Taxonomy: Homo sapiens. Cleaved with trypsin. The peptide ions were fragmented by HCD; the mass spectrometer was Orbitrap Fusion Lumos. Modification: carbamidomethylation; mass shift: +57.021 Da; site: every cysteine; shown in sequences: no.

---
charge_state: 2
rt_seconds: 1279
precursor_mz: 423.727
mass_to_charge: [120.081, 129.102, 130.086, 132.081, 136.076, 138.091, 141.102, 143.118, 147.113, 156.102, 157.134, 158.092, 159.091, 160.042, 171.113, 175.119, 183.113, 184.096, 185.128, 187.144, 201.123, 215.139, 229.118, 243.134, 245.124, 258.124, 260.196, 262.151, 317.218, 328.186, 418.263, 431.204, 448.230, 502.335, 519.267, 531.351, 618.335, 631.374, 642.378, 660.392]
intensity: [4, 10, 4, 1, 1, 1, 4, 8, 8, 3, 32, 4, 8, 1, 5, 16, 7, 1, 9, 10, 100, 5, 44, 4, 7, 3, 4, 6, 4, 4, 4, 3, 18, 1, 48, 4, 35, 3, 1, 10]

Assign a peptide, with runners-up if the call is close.
DLVAWSR
Conf.: high, 99%

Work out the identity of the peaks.
175.119 y1 | 262.151 y2 | 448.230 y3 | 519.267 y4 | 618.335 y5 | 229.118 b2 | 328.186 b3 | 158.092 y1-NH3 | 245.124 y2-NH3 | 431.204 y3-NH3 | 201.123 a2 | 143.118 int(VA-CO) | 171.113 int(VA) | 258.124 int(AW) | 159.091 immonium W

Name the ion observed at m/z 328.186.
That's b3 at m/z 328.186, in other words the first 3 residues (DLV), charge 1+.

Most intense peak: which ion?
Ion: a2. m/z: 201.123. Corresponds to the first 2 residues (DL), charge 1+, minus CO.

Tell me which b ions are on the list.
b2 and b3.

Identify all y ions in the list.
y1, y2, y3, y4 and y5.